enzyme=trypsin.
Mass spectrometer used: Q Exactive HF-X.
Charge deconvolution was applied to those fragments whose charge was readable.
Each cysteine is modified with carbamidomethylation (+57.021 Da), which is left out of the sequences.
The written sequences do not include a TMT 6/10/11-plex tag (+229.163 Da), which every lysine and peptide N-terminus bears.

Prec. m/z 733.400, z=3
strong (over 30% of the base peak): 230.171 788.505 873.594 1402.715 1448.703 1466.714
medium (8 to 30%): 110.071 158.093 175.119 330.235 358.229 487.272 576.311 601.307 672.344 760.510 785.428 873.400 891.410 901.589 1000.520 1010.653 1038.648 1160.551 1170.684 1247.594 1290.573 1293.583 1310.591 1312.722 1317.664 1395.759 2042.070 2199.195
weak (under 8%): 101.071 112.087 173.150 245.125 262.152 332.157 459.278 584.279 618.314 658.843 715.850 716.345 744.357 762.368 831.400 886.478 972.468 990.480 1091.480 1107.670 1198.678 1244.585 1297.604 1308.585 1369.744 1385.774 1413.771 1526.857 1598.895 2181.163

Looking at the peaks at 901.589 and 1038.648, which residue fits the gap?
The observed gap, 137.059, agrees with the residue mass of histidine (H), 137.059.

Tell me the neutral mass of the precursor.
2197.178 Da. Working: subtract the proton mass 1.00728 from the m/z, then multiply by 3.

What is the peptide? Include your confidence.
KSNIHCNTIAPNAGSR - 0.99

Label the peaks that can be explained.
- H immonium, 110.071
- R-NH3 immonium, 112.087
- y1-NH3, 158.093
- y1, 175.119
- cleaved tag, 230.171
- y2-NH3, 245.125
- y2, 262.152
- y6-NH3, 584.279
- y6, 601.307
- y7, 672.344
- a3, 760.510
- y8, 785.428
- b3, 788.505
- a4, 873.594
- y9, 886.478
- b4, 901.589
- y10, 1000.520
- a5, 1010.653
- b5, 1038.648
- y11, 1160.551
- a6, 1170.684
- b6, 1198.678
- y12, 1297.604
- b7, 1312.722
- a8, 1385.774
- b8-H2O, 1395.759
- b8, 1413.771
- b9, 1526.857

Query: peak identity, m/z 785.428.
The peak at m/z 785.428 is the ion y8, which here means the last 8 residues (IAPNAGSR), charge 1+.